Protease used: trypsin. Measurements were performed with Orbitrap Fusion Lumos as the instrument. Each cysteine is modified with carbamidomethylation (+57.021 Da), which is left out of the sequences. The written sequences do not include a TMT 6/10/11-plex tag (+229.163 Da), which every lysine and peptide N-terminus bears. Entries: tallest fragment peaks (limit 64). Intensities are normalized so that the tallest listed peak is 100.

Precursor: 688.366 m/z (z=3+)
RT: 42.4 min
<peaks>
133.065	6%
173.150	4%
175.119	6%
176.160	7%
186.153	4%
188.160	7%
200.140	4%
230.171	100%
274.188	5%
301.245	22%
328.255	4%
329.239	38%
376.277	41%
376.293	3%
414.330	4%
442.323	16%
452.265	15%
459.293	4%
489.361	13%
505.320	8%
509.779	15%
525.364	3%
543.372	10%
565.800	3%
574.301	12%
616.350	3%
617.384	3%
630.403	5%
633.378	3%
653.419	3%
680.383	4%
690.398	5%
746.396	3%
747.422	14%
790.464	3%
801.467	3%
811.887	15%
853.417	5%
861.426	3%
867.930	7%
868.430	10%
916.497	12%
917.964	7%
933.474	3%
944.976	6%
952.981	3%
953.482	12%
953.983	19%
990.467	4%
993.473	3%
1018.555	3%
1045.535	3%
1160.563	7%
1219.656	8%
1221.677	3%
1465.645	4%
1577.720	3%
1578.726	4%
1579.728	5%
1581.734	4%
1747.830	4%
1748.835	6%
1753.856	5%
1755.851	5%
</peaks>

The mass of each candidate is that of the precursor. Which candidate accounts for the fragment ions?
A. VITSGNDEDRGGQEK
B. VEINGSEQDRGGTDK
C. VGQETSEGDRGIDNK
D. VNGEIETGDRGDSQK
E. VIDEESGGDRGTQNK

(A)

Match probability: 99%
Explained peaks: intact tag = 230.171, a1 = 301.245, b1 = 329.239, y1 = 376.277, a2 = 414.330, b2 = 442.323, y6^2 = 452.265, y2 = 505.320, y7^2 = 509.779, b3-18 = 525.364, b3 = 543.372, y8^2 = 574.301, y3-17 = 616.350, b4 = 630.403, y3 = 633.378, y4 = 690.398, y5 = 747.422, b6 = 801.467, y14^2 = 867.930, y14^2+i = 868.430, b7 = 916.497, y7 = 1018.555, b8 = 1045.535, b9 = 1160.563